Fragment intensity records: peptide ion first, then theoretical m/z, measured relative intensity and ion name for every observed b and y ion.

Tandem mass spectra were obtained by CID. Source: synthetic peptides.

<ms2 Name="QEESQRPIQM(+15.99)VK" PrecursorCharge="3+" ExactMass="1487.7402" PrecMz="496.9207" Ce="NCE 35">
<mz>444.260 551.805 508.289 616.327 731.412 366.210 521.275 680.848 393.217 258.108 671.825 634.359 379.675 387.151 147.113 622.290 261.141 548.773 246.181 887.513 317.683 197.112 602.242 758.343 968.480 855.396</mz>
<y>100 76 46 44 28 19 9 8 3 3 3 2 1 1 1 1 1 1 1 1 1 1 1 1 1 1</y>
<annotation>"y7 2+" "y9 2+" "y8 2+" "y10 2+" "y6" "y6 2+" "y4" "y11 2+" "y3" "b2" "b11 2+" "y5" "b6 2+" "b3" "y1" "b10 2+" "y4 2+" "b9 2+" "y2" "y7" "y5 2+" "y3 2+" "b5" "b6" "b8" "b7"</annotation>
</ms2>

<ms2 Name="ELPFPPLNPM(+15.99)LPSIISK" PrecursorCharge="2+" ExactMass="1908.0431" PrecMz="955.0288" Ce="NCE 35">
<mz>711.905 833.965 1422.802 1001.570 644.398 1115.613 908.488 1325.750 1265.660 890.508 794.445 487.255 347.229 1675.913 1562.829 757.482 681.361 1569.871 1666.924 584.308 340.187 1228.697 663.378 460.313 785.439 1152.576 904.517 1449.745 1005.540 1762.945 547.345 501.289 1362.713 614.852 558.310</mz>
<y>100 75 18 16 9 7 5 4 3 2 2 2 1 1 1 1 1 1 1 1 1 1 1 1 1 1 1 1 1 1 1 1 1 1 1</y>
<annotation>"y13 2+" "y15 2+" "y13" "y9" "y6" "y10" "b8" "y12" "b11" "y16 2+" "b7" "b4" "y3" "b15" "b14" "y7" "b6" "y14" "y15" "b5" "b3" "y11" "y12 2+" "y4" "y14 2+" "b10" "y8" "b13" "b9" "b16" "y5" "y9 2+" "b12" "y11 2+" "y10 2+"</annotation>
</ms2>

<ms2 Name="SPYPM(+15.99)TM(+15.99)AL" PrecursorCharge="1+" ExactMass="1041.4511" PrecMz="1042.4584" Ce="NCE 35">
<mz>695.310 858.374 911.364 840.327 693.291 592.244 955.426 451.222 598.258 350.174 445.208</mz>
<y>100 34 18 7 5 3 3 2 1 1 1</y>
<annotation>"y6" "y7" "b8" "b7" "b6" "b5" "y8" "y4" "y5" "y3" "b4"</annotation>
</ms2>